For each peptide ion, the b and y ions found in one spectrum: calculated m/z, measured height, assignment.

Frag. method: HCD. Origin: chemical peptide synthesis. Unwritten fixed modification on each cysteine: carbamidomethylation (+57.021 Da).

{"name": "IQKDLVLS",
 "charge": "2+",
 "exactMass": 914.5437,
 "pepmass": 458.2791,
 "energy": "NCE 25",
 "m_z": [106.050,219.134,242.150,299.682,318.202,349.216,370.245,401.737,405.758,485.272,598.356,674.408,697.424,802.467,810.508],
 "relInt": [21.9,70.1,24.5,0.9,0.7,14.0,2.7,3.2,14.0,8.5,16.3,50.0,100.0,27.0,12.8],
 "assignment": ["y1","y2","b2","b5++","y3","b6++","b3","y7++","b7++","b4","b5","y6","b6","y7","b7"]}

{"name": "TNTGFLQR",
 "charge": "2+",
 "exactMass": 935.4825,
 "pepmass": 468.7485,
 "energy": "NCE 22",
 "m_z": [175.119,216.098,282.169,303.178,310.679,317.146,361.203,374.167,416.262,418.225,521.235,563.330,620.352,634.320,721.399,762.378,835.442],
 "relInt": [8.6,68.3,1.2,12.5,0.7,17.1,6.5,2.2,26.6,6.4,2.3,19.3,59.2,1.4,100.0,0.7,4.1],
 "assignment": ["y1","b2","y4++","y2","y5++","b3","y6++","b4","y3","y7++","b5","y4","y5","b6","y6","b7","y7"]}

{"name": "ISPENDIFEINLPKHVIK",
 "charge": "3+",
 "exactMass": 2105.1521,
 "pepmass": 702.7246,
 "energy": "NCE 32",
 "m_z": [147.113,201.123,260.197,359.265,361.240,417.782,474.803,496.324,531.345,541.262,595.866,624.419,669.401,721.472,725.943,783.456,834.556,840.478,904.999,948.599,953.525,997.041,1061.683,1190.726,1337.794],
 "relInt": [72.2,53.7,26.3,12.0,10.1,5.3,5.7,21.5,12.4,15.6,10.2,5.4,35.9,100.0,14.8,11.4,11.0,51.5,21.1,40.5,40.6,12.1,19.1,16.9,27.5],
 "assignment": ["y1","b2","y2","y3","y6++","y7++","y8++","y4","y9++","b5","y10++","y5","y11++","y6","y12++","y13++","y7","y14++","y15++","y8","y16++","y17++","y9","y10","y11"]}

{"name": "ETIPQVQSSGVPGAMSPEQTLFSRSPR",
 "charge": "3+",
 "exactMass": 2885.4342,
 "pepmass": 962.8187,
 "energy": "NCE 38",
 "m_z": [175.119,231.098,272.172,359.204,546.301,602.337,659.349,702.865,749.405,768.385,803.904,832.415,862.489,880.941,930.475,958.986,1002.502,1046.018,1091.596,1110.047,1159.582,1264.626,1272.137,1317.691,1404.723,1760.875],
 "relInt": [37.0,24.3,25.7,22.2,13.5,5.3,17.6,9.1,4.1,4.7,5.1,4.7,4.0,100.0,6.5,13.5,19.7,23.1,5.5,15.6,19.1,4.6,6.8,5.2,6.0,5.6],
 "assignment": ["y1","b2","y2","y3","y9++","y5","y11++","y12++","y6","y13++","y14++","y15++","y7","y16++","y17++","y18++","y19++","y20++","y9","y21++","y22++","b24++","y24++","y11","y12","y16"]}

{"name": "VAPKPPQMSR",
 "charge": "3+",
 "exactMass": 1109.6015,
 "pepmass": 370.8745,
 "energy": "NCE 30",
 "m_z": [171.113,175.119,262.151,309.655,358.181,393.191,422.229,425.236,470.755,506.274,521.250,618.303,715.356,843.451],
 "relInt": [19.2,9.5,4.4,20.3,85.6,10.6,7.2,0.5,1.7,2.6,5.4,34.1,100.0,3.3],
 "assignment": ["b2","y1","y2","y5++","y6++","y3","y7++","b8++","y8++","y9++","y4","y5","y6","y7"]}

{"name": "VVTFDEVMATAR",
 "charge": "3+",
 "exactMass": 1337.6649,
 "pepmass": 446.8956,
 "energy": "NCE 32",
 "m_z": [175.119,199.144,246.156,300.192,347.204,418.241,549.281,562.287,648.350,691.330,777.392,892.419],
 "relInt": [53.8,33.7,14.8,11.3,11.2,60.7,100.0,10.1,12.4,15.1,6.8,15.9],
 "assignment": ["y1","b2","y2","b3","y3","y4","y5","b5","y6","b6","y7","y8"]}

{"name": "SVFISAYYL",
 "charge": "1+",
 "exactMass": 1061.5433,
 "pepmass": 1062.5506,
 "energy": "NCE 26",
 "m_z": [187.108,295.165,334.176,447.260,458.229,529.266,534.292,605.329,616.298,729.382,768.393,876.450,931.456],
 "relInt": [13.0,24.8,100.0,51.0,9.9,2.4,22.4,64.3,8.3,7.7,46.2,5.6,17.5],
 "assignment": ["b2","y2","b3","b4","y3","y4","b5","b6","y5","y6","b7","y7","b8"]}

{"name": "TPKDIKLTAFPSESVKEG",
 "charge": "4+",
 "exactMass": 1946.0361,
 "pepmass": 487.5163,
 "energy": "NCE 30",
 "m_z": [199.108,205.082,260.142,327.203,333.177,342.208,398.750,416.706,432.245,442.230,449.274,484.792,519.277,555.314,558.327,606.853,648.320,650.369,683.409,714.890,735.352,832.405,897.540,1115.646],
 "relInt": [9.9,4.1,6.5,6.5,65.0,4.0,6.0,30.6,21.4,52.4,6.3,47.7,61.9,21.4,100.0,5.6,32.0,15.9,10.4,3.1,26.1,6.6,2.8,3.2],
 "assignment": ["b2","y2","y5++","b3","y3","b6++","b7++","y8++","y4","b4","b8++","b9++","y5","b5","b10++","b11++","y6","b12++","b6","b13++","y7","y8","b8","b10"]}

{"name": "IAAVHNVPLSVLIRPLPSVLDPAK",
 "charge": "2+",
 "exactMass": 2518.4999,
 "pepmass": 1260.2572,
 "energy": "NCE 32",
 "m_z": [147.113,185.128,218.150,256.166,315.203,355.234,430.230,492.293,606.336,705.404,826.467,908.059,1014.614,1036.604,1083.144,1103.160,1132.678,1187.204,1418.873,1483.911,1694.048,1815.110,1914.179],
 "relInt": [7.2,7.6,6.1,17.5,40.5,5.3,8.6,29.0,75.4,100.0,7.2,7.7,5.4,4.8,35.5,70.6,5.7,7.0,8.5,7.3,5.0,89.6,10.3],
 "assignment": ["y1","b2","y2","b3","y3","b4","y4","b5","b6","b7","y8","y17++","y19++","y10","y20++","b21++","y21++","b23++","y13","b14","b16","y17","y18"]}

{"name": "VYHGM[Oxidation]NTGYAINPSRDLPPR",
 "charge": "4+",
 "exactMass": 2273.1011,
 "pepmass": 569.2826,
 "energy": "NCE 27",
 "m_z": [263.139,359.652,369.224,410.176,438.687,466.921,469.264,482.309,520.219,526.286,582.828,604.255,618.346,699.878,718.298,728.389,778.913,819.345,876.367,1110.467],
 "relInt": [3.1,3.5,7.1,7.5,3.5,5.6,26.4,18.0,3.6,50.7,64.6,3.8,100.0,58.8,6.9,75.4,4.0,3.8,21.0,4.7],
 "assignment": ["b2","b6++","y3","b7++","b8++","y12+++","y8++","y4","b9++","y9++","y10++","b5","y11++","y12++","b6","y13++","y14++","b7","b8","b10"]}

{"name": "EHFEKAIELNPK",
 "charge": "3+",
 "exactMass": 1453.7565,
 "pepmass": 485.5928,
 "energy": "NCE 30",
 "m_z": [147.113,244.166,267.109,357.213,358.208,371.680,414.177,428.222,456.779,471.293,521.301,543.220,594.835,600.335,663.364,713.419,742.352,784.456,912.551],
 "relInt": [14.8,86.3,46.7,8.5,21.3,3.3,14.6,3.6,26.3,38.3,9.5,9.5,54.2,100.0,3.2,54.4,10.7,35.5,10.2],
 "assignment": ["y1","y2","b2","y6++","y3","b6++","b3","b7++","y8++","y4","y9++","b4","y10++","y5","y11++","y6","b6","y7","y8"]}